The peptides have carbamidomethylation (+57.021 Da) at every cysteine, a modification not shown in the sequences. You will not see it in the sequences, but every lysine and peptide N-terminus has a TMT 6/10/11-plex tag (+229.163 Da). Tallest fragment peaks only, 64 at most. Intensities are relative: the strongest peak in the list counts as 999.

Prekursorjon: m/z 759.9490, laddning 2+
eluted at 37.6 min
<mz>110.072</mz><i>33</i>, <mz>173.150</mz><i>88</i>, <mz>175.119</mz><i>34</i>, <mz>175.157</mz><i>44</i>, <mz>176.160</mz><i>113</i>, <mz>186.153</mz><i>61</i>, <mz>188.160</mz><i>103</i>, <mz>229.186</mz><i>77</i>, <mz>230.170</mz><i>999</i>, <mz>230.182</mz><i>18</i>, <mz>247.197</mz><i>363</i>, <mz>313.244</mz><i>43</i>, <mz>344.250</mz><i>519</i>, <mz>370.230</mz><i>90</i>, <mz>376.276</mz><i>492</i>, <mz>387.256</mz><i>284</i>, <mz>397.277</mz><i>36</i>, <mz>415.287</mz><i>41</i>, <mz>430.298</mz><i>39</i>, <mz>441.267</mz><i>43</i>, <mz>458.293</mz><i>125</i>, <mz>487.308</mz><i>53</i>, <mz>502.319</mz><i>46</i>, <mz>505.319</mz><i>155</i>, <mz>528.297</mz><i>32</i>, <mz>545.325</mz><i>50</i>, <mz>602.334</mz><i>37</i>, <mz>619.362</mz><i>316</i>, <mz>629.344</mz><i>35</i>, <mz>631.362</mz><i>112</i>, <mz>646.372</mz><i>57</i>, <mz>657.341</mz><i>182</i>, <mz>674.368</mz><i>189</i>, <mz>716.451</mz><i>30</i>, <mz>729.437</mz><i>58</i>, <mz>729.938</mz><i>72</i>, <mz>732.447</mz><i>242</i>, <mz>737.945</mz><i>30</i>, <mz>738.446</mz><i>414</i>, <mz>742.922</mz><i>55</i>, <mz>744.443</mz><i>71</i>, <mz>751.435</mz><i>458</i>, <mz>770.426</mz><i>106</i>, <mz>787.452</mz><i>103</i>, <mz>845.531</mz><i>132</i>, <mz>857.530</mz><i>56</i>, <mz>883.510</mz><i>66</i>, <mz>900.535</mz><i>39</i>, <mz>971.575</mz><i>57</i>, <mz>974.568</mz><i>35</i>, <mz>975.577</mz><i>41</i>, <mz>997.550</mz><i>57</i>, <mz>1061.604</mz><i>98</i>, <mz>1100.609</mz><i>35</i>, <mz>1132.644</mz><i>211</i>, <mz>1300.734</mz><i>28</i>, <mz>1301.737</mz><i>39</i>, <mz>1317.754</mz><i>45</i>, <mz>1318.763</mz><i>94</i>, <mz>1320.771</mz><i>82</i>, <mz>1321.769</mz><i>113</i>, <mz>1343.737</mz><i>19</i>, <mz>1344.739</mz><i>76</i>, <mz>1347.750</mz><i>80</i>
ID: R[Deamidated]ASEILNEK
Confidence: 90%
Other candidates: none found
PTMs: citrullination on R1 | Elemental formula: C60[13C]8H117N15[15N]2O21 | Calculated monoisotopic mass: 1517.8819 Da | Precursor mass error: +1.0 ppm | Intensity explained: 58% | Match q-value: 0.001 | Protein match: Nebulin (Neb, A0A571BF58) | Organism: Mus musculus | Observed mass: 1517.883 Da | Residues the ladder does not order: none
Peak identities: 376.276 [y1], 505.319 [y2], 619.362 [y3], 732.447 [y4], 845.531 [y5], 974.568 [y6], 1061.604 [y7], 1132.644 [y8], 387.256 [b1], 458.293 [b2], 545.325 [b3], 674.368 [b4], 787.452 [b5], 900.535 [b6], 487.308 [y2-H2O], 602.334 [y3-NH3], 441.267 [b2-NH3], 528.297 [b3-NH3], 657.341 [b4-NH3], 770.426 [b5-NH3], 883.510 [b6-NH3], 997.550 [b7-NH3], 430.298 [a2], 646.372 [a4], 751.435 [prec-NH3++], 230.170 [whole tag], 975.577 [y6 isotope]

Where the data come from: The sample is from Mus musculus. Sample details: strain: C57BL/6 background; material: tibialis anterior muscle; health: mixed: healthy and Duchenne muscular dystrophy models; time: 16 weeks of age; multiplexed genotypes: wild type, mdx, mdx52 (3 mice each); fraction: IEF fraction 55. Digested with trypsin. These are HCD spectra acquired on Q Exactive.